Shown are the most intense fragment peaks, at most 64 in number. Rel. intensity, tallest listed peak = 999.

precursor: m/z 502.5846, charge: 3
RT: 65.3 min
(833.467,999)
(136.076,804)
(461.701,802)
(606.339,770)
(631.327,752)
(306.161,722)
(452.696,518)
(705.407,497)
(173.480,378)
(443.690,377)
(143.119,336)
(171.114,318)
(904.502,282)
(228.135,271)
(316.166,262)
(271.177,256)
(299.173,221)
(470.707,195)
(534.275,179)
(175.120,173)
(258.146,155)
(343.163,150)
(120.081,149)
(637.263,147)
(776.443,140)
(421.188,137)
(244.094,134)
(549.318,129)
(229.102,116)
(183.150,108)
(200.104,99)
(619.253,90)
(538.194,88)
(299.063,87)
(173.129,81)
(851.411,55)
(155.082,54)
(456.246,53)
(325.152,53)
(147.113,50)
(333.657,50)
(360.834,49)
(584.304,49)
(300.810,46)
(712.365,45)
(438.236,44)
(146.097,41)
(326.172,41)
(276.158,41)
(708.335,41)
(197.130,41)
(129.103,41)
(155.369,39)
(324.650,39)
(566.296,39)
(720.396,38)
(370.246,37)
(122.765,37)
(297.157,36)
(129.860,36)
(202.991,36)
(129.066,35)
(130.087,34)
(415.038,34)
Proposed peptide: ENVIQAGYPLDMR
Posterior probability: 0.99
Could also be: none
PTMs: none | Chemical formula: C65H104N18O21S | Calculated mass: 1504.7344 Da | Matched intensity: 30% | Bond coverage: 11 of 12 | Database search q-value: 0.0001 | From protein: sulfate adenylyltransferase (sat, Q72CI8) | Protein positions: 267-279 | Precursor neutral mass: 1504.732 Da | Order taken from the database: E1-N2
Ion assignments: 136.076 is imm. Y, 175.120 is y1, 244.094 is b2, 306.161 is y2, 316.166 is y5^2, 325.152 is b3-H2O, 326.172 is internal-PLD, 343.163 is b3, 421.188 is y3, 438.236 is b4-H2O, 456.246 is b4, 534.275 is y4, 566.296 is b5-H2O, 584.304 is b5, 631.327 is y5, 712.365 is b7, 851.411 is y7
Further peaks fit a co-eluting peptide: VAGAVGFNLR [z=2] - 171.114 is b2, 228.135 is b3, 299.173 is b4, 549.318 is y4, 606.339 is y5, 705.407 is y6, 776.443 is y7, 833.467 is y8, 904.502 is y9

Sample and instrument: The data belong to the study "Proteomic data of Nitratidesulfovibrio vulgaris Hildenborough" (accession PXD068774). The biological source of the sample is Nitratidesulfovibrio vulgaris str. Hildenborough. Conditions of this sample: strain: Hildenborough DSM 644; material: whole cell pellet; treatment: no sulfamethoxazole; dose: 0 µM; medium: hydrogen, acetate, sulfate; time: day 31, late stationary phase; extract: tryptic digest of crude extract. The peptides result from digestion with trypsin. Fragmentation was carried out by HCD, with Orbitrap Fusion as the instrument.